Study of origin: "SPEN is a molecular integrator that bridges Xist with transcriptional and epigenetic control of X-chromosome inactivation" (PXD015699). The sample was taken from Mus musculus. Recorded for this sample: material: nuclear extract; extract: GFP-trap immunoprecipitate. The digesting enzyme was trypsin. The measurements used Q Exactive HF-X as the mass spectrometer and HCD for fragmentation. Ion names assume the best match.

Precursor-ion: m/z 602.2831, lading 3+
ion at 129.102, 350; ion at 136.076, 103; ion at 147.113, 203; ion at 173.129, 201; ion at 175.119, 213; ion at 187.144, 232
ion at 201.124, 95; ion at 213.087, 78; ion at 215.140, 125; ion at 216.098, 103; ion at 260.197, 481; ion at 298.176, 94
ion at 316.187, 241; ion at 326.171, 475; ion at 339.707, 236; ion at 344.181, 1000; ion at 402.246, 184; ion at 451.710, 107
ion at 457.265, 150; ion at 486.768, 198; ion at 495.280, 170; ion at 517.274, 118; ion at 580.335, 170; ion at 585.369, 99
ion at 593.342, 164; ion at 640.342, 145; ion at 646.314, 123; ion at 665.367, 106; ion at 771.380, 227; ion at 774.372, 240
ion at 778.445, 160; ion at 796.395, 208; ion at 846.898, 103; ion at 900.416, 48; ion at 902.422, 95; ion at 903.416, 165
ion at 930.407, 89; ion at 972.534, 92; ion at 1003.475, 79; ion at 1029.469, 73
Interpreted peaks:
internal-PEV	326.171
y8	774.372
b7	771.380
y1	175.119
y4	402.246
y9	903.416
b6	640.342
y6	646.314
y5	517.274
b8(2+)	451.710
b8	902.422
Proposed sequence: TGRPEVMMEGAEDGLGR (0.99)
Modified residues: none | Mass error: +1.7 ppm | Intensity explained: 28% | Order not shown by the fragments: T1-V6, G10-A11, G14-G16